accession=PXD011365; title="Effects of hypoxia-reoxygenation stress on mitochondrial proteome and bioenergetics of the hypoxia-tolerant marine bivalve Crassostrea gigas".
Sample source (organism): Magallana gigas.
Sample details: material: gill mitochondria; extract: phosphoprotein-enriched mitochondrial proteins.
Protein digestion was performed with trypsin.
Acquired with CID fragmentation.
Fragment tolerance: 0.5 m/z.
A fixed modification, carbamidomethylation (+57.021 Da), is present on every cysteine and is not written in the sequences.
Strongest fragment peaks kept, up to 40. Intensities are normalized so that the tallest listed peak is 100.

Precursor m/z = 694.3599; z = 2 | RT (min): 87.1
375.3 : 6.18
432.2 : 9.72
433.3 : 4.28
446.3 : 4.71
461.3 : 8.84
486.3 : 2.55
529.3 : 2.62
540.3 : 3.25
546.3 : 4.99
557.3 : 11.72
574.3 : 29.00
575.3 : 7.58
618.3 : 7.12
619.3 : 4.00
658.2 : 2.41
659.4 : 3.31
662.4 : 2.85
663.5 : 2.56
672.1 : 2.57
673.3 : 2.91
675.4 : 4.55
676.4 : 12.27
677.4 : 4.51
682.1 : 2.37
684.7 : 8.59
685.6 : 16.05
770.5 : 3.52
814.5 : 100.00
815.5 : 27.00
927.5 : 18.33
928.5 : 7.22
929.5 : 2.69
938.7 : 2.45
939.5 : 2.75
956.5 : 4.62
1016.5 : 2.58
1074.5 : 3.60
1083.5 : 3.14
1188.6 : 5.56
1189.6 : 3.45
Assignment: AQNFLPVSVCPR
Confidence: 99%
Not ruled out: none in contention
Formula: C61H98N18O17S | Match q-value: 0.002 | Observed mass: 1386.705 Da | Specificity: one end was not made by the enzyme | Residues whose order the peaks leave open: A1-Q2, P6-V7, S8-V9, C10-R12
Annotated peaks:
| m/z | ion |
|---|---|
| 814.5 | y7 |
| 574.3 | b5 |
| 815.5 | y7 isotope |
| 927.5 | y8 |
| 685.6 | p-H2O++ |
| 557.3 | b5-NH3 |
| 432.2 | y3 |
| 461.3 | b4 |
| 575.3 | b5 isotope |
| 618.3 | y5 |
| 1188.6 | y10 |
| 546.3 | a5 |
| 956.5 | b9 |
| 1074.5 | y9 |
| 770.5 | b7 |
| 1189.6 | y10 isotope |
| 939.5 | b9-NH3 |
| 938.7 | b9-H2O |